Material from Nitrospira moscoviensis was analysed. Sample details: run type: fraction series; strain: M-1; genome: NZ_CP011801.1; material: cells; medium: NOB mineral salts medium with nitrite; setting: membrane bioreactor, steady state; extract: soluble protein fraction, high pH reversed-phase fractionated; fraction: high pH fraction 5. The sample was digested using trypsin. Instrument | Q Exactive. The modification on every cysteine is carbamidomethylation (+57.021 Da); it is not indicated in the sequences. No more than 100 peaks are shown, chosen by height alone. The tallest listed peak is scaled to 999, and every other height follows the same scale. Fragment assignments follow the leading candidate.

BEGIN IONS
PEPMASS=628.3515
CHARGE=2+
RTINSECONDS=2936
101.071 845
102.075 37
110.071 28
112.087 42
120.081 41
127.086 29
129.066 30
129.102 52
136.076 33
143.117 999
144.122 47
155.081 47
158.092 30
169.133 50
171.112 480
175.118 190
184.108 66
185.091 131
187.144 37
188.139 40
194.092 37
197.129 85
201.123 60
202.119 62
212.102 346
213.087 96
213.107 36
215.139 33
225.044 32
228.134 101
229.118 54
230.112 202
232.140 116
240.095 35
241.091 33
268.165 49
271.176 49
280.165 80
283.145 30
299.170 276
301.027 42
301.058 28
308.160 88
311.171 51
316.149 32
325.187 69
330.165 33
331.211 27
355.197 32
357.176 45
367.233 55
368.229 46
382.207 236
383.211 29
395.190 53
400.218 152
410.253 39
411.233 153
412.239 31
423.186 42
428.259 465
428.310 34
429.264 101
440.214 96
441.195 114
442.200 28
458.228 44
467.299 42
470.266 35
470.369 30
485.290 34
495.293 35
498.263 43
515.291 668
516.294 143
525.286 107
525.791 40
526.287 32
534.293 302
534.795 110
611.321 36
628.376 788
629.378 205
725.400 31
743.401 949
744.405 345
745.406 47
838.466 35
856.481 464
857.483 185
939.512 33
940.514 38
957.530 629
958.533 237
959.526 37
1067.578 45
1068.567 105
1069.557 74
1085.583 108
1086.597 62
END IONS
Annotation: 175.118 [y1] | 232.140 [y2] | 331.211 [y3] | 428.259 [y4] | 515.291 [y5] | 743.401 [y7] | 856.481 [y8] | 957.530 [y9] | 1085.583 [y10] | 171.112 [b2] | 299.170 [b3] | 400.218 [b4] | 158.092 [y1-NH3] | 411.233 [y4-NH3] | 498.263 [y5-NH3] | 838.466 [y8-H2O] | 939.512 [y9-H2O] | 940.514 [y9-NH3] | 470.266 [y9-H2O 2+] | 1067.578 [y10-H2O] | 1068.567 [y10-NH3] | 534.293 [y10-H2O 2+] | 382.207 [b4-H2O] | 495.293 [b5-H2O] | 143.117 [a2] | 271.176 [a3] | 169.133 [int. PV-CO] | 185.091 [int. SP] | 187.144 [int. TL-CO] | 197.129 [int. PV] | 201.123 [int. IS] | 202.119 [int. QT-CO] | 212.102 [int. QT-H2O] | 215.139 [int. TL] | 228.134 [int. VQ] | 229.118 [int. LD] | 230.112 [int. QT] | 316.149 [int. DIS] | 330.165 [int. TLD] | 101.071 [Imm-Q] | 112.087 [Imm-R-NH3] | 102.075 [Imm-Q M+1] | 144.122 [a2 M+1] | 213.107 [int. QT-H2O M+1] | 383.211 [b4-H2O M+1] | 412.239 [y4-NH3 M+1] | 429.264 [y4 M+1] | 516.294 [y5 M+1] | 534.795 [y10-H2O 2+ M+1] | 744.405 [y7 M+1] | 745.406 [y7 M+2] | 857.483 [y8 M+1] | 958.533 [y9 M+1]
Top candidate: AVQTLDISPVGR
Estimated probability: 99%
Modifications: none; Elemental formula: C54H94N16O18; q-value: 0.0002; Protein: Putative NiFe hydrogenase large subunit (NITMOv2_1640, A0A088NAA0); Protein positions: 2-13; Organism: Nitrospira moscoviensis; Neutral mass: 1254.688 Da; Order not fixed by the main ion series: A1-V2, D6-I7